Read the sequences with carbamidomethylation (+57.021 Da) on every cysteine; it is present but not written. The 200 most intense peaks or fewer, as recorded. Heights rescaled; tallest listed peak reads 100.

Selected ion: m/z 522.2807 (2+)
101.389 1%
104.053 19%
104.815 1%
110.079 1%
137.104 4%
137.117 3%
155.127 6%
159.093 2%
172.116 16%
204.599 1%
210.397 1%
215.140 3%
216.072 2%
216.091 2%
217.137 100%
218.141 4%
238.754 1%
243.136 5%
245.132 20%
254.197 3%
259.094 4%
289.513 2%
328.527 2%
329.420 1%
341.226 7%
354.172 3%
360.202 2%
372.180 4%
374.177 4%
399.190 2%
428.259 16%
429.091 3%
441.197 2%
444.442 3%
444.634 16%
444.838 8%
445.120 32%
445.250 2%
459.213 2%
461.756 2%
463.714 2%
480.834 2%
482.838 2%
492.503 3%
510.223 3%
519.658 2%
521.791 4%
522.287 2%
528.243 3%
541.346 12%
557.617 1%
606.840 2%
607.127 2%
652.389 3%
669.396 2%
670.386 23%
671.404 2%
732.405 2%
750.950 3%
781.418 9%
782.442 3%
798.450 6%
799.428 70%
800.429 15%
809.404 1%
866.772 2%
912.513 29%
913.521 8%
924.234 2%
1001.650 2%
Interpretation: MLEEISSVK[Label:13C(6)15N(2)]
Posterior probability: 99%
Formula: C38[13C]6H78N8[15N]2O16S
Calculated mass: 1042.5460 Da
Explained intensity: 68%
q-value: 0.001
Protein: Citrate synthase (gltA, P0ABH7)
Protein positions: 275-283
Observed mass: 1042.547 Da
Fragment annotation: 155.127 [y1]; 254.197 [y2]; 341.226 [y3]; 428.259 [y4]; 541.346 [y5]; 670.386 [y6]; 799.428 [y7]; 912.513 [y8]; 245.132 [b2]; 374.177 [b3]; 137.117 [y1-H2O]; 781.418 [y7-H2O]; 217.137 [a2]; 215.140 [LE-CO internal]; 243.136 [LE internal]; 259.094 [EE internal]; 104.053 [imm. M]; 218.141 [a2 iso1]; 800.429 [y7 iso1]; 913.521 [y8 iso1]

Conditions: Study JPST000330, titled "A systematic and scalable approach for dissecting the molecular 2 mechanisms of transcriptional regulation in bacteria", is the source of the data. Sampled organism(s): Escherichia coli. The study combines massively parallel reporter assays, DNA affinity chromatography with SILAC mass spectrometry, and information-theoretic modelling to dissect bacterial promoters in Escherichia coli. Promoter DNA regions, such as those of dgoR and purT, are used as baits to identify the transcription factors that bind them, with scrambled DNA as a control. Enzyme: trypsin. Which instrument and fragmentation? LTQ Orbitrap Elite and HCD.